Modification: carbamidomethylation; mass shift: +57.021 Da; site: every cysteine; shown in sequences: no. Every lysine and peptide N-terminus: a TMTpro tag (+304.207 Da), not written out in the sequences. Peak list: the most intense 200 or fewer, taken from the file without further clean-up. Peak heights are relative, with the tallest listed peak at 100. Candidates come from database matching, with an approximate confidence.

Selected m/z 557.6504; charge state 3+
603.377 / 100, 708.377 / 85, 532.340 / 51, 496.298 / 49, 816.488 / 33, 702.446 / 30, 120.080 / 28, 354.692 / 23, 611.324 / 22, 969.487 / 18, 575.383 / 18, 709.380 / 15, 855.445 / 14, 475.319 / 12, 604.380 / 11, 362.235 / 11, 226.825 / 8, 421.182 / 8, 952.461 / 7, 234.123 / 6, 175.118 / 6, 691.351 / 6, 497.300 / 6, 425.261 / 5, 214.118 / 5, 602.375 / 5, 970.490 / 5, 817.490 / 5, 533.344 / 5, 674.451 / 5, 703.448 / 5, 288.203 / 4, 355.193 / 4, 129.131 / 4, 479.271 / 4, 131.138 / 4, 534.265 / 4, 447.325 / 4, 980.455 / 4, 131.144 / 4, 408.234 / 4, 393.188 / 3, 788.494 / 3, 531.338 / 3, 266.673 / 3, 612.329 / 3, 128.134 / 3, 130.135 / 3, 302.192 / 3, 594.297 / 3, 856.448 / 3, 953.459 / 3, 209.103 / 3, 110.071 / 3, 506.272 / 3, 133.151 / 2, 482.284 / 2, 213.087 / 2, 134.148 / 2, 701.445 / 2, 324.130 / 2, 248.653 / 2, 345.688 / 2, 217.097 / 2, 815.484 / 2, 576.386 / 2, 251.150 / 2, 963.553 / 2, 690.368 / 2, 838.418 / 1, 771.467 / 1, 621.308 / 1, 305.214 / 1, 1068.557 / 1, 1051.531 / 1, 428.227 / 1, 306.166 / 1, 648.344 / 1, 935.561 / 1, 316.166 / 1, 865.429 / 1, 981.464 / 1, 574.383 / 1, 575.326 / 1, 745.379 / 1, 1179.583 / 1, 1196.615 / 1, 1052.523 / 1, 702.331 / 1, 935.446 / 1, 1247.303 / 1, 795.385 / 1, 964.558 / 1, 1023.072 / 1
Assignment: GIGAVNFPDAHIR
ID confidence: 99%
Also possible: nothing close
Elemental formula: C69[13C]7H120N20[15N]2O20
Error: +4.1 ppm
Bond coverage: 12 of 12
Protein: Ribonuclease Y 2 (rny2, Q6ML54)
Location: 212-224
Taxon: Bdellovibrio bacteriovorus
Neutral mass: 1669.929 Da
Order not shown by the fragments: none
Assignments: imm H at 110.071, imm F at 120.080, reporter ion at 128.134, reporter ion at 129.131, reporter ion at 130.135, reporter ion at 131.138, reporter ion at 131.144, reporter ion at 133.151, reporter ion at 134.148, y1 at 175.118, AH internal at 209.103, PD internal at 213.087, VN internal at 214.118, y4++ at 248.653, HI internal at 251.150, y2 at 288.203, whole tag at 305.214, y5++ at 306.166, DAH internal at 324.130, y6-H2O++ at 345.688, y6++ at 354.692, y6++ isotope at 355.193, b1 at 362.235, y3-NH3 at 408.234, PDAH internal at 421.182, y3 at 425.261, y7++ at 428.227, a2 at 447.325, b2 at 475.319, y4-NH3 at 479.271, y4 at 496.298, y4 isotope at 497.300, b3 at 532.340, b3 isotope at 533.344, PDAHI internal at 534.265, a4 at 575.383, a4 isotope at 576.386, y5-NH3 at 594.297, b4 at 603.377, b4 isotope at 604.380, y5 at 611.324, y5 isotope at 612.329, a5 at 674.451, y6-H2O at 690.368, y6-NH3 at 691.351, b5 at 702.446, b5 isotope at 703.448, y6 at 708.377, y6 isotope at 709.380, a6 at 788.494, b6 at 816.488, b6 isotope at 817.490, y7-NH3 at 838.418, y7 at 855.445, y7 isotope at 856.448, a7 at 935.561, y8-NH3 at 952.461, y8-NH3 isotope at 953.459, b7 at 963.553, b7 isotope at 964.558, y8 at 969.487, y8 isotope at 970.490, y9-NH3 at 1051.531, y9 at 1068.557, y11-NH3 at 1179.583, y11 at 1196.615

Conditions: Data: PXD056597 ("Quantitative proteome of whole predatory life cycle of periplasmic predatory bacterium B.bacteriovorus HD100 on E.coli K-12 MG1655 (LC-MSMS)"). The sample is from Bdellovibrio bacteriovorus HD100. Recorded for this sample: strain: HD100 and K-12 MG1655; material: cell pellet; genotype: wild type; medium: Ca/HEPES buffer. Digest: trypsin. Mass spectrometer: Orbitrap Fusion Lumos.